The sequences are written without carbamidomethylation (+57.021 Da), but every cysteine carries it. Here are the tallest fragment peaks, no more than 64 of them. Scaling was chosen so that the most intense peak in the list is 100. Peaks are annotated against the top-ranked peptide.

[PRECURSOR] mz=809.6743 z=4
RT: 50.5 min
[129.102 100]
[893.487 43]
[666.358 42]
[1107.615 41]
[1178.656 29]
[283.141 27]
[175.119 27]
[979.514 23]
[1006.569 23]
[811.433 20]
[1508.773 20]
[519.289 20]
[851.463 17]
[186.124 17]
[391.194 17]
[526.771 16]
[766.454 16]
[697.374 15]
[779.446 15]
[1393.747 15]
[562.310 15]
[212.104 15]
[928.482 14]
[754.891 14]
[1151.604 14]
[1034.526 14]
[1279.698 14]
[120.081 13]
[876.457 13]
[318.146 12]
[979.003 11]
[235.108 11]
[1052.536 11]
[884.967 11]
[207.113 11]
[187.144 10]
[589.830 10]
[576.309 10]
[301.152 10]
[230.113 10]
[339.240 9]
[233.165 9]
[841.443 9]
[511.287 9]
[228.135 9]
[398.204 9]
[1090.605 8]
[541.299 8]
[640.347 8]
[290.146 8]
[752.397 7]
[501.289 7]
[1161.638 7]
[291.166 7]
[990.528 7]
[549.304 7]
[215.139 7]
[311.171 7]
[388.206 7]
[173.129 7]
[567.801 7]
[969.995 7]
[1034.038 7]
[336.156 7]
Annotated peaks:
  175.119 y1 +R
  290.146 y2 +D
  391.194 y3 +T
  519.289 y4 +K
  666.358 y5 +F
  779.446 y6 +I
  893.487 y7 +N
  1006.569 y8 +L
  1107.615 y9 +T
  1178.656 y10 +A
  589.830 y10(2+)
  1279.698 y11 +T
  1393.747 y12 +N
  697.374 y12(2+)
  1508.773 y13 +D
  754.891 y13(2+)
  811.433 y14(2+) +L
  884.967 y15(2+) +F
  928.482 y16(2+) +S
  301.152 b3 +DGK
  398.204 b4 +P
  511.287 b5 +L
  841.443 b8 +KDS
  1052.536 b10 +PN
  526.771 b10(2+)
  1151.604 b11 +V
  576.309 b11(2+)
  876.457 y7-NH3
  1161.638 y10-NH3
  1034.038 y18-H2O(2+)
  283.141 b3-H2O
  1034.526 b10-H2O
  567.801 b11-NH3(2+)
  969.995 b18-H2O(2+)
  186.124 int GK
  187.144 int TL-CO
  207.113 int SF-CO
  212.104 int PN
  215.139 int TL
  228.135 int VQ
  230.113 int QT
  235.108 int SF
  311.171 int PNV
  318.146 int TSF-H2O
  336.156 int TSF
  339.240 int KPL
  541.299 int PLKDS
  120.081 immonium F
Ranking:
* DGKPLKDSPNVQTSFLDNTATLNIFKTDR	99%
PTMs: none; Molecular formula: C141H227N39O48; Precursor error: +4.9 ppm; Intensity explained: 73%; Cleavages seen: 22 of 28; Observed mass: 3234.668 Da

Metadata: Species: Homo sapiens. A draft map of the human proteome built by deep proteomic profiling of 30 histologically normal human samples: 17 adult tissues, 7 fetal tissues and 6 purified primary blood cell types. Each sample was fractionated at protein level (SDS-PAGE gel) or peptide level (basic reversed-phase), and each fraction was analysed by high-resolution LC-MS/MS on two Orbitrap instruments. Sample details: clinical group: histologically normal; time: fetal; material: heart; extract: basic reversed-phase peptide fractionation; method: basic reversed-phase fractionation, LTQ Orbitrap Elite; fraction: 20. The digest was prepared with trypsin. Note that fragmentation was by HCD.